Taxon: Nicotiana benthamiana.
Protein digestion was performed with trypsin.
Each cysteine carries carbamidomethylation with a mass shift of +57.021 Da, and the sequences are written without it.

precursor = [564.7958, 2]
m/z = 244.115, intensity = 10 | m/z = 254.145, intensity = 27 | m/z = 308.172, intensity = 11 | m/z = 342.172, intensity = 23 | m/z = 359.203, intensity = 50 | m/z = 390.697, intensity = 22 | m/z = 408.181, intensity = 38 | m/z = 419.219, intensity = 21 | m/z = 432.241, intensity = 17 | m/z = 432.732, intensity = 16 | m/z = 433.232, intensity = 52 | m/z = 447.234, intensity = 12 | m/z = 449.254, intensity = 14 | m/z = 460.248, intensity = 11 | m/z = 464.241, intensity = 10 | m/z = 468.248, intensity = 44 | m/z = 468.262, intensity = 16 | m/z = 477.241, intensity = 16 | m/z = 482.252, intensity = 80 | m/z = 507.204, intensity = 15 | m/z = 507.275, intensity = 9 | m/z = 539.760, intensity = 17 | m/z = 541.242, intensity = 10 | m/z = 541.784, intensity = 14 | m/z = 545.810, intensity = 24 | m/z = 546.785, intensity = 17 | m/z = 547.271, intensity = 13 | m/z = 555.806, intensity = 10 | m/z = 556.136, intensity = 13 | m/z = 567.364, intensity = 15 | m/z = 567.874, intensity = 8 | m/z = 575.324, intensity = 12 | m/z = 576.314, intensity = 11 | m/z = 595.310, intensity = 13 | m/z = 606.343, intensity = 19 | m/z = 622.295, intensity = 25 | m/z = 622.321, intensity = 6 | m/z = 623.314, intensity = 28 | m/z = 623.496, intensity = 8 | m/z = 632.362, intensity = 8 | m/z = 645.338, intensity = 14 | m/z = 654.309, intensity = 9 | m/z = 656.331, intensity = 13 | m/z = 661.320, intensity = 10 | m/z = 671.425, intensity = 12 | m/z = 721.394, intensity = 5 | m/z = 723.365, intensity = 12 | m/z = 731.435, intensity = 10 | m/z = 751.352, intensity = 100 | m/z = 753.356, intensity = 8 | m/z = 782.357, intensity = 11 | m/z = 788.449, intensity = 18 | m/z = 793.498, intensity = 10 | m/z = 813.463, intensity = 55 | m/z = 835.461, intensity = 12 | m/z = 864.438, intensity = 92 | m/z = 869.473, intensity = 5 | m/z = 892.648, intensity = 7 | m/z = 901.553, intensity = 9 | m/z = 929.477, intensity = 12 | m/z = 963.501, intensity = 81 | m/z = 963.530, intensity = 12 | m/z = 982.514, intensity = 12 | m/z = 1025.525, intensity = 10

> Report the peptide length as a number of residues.
Length: 10 residues.

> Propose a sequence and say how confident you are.
AGMKPHELVF (confidence 0.95)

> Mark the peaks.
b8(2+)	432.73
internal PHEL	477.24
b9(2+)	482.25
y4	507.28
internal PHELV	576.31
b6	622.32
y6-H2O	723.37
b7	751.35
b8	864.44
y7	869.47
b9	963.50
y8-H2O	982.51

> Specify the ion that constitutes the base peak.
You are looking at b7 at m/z 751.352, which corresponds to the first 7 residues (AGMKPHE), charge 1+.